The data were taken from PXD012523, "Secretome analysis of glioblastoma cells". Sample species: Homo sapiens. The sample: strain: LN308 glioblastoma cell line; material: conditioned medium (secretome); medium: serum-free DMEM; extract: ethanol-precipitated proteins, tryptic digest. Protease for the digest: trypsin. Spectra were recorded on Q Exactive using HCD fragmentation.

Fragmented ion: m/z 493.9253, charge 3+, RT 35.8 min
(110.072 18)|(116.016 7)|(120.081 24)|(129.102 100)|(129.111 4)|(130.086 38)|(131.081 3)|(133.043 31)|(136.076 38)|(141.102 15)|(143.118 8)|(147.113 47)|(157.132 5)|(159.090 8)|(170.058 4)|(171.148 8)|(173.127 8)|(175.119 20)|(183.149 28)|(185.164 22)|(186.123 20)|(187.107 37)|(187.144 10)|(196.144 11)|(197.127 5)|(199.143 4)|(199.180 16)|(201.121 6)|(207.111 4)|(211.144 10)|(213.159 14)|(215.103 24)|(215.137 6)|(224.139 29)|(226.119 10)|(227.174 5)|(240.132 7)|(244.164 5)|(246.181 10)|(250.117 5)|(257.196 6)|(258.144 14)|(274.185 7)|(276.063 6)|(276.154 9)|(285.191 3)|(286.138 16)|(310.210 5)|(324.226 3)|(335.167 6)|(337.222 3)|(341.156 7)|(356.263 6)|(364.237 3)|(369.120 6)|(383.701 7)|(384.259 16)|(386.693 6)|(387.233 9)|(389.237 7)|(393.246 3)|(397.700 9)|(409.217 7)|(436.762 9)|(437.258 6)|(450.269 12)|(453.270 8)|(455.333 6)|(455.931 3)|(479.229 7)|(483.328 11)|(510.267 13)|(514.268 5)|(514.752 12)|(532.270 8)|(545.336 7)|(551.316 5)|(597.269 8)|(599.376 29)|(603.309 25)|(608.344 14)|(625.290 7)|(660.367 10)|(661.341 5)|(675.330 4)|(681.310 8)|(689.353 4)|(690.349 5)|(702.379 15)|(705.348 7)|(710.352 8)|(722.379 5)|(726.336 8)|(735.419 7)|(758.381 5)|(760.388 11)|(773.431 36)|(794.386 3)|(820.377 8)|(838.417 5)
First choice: [Carbamidomethyl]-KVVVC[Carbamidomethyl]DNGTGFVK [fair]; else K[Carbamidomethyl]VVVC[Carbamidomethyl]DNGTGFVK [speculative]
The site of the modification is ambiguous.
Organism: Homo sapiens
Ion assignments, taking the likeliest candidate:
120.081,imm. F
129.102,y1-H2O
130.086,y1-NH3
133.043,imm. C(cam)
147.113,y1
186.123,b1
197.127,y3++
246.181,y2
257.196,a2
285.191,b2
356.263,a3
384.259,b3
393.246,y3
450.269,y4
455.333,a4
483.328,b4
551.316,y5
608.344,y6
705.348,y7-NH3
722.379,y7
758.381,b6
820.377,y8-NH3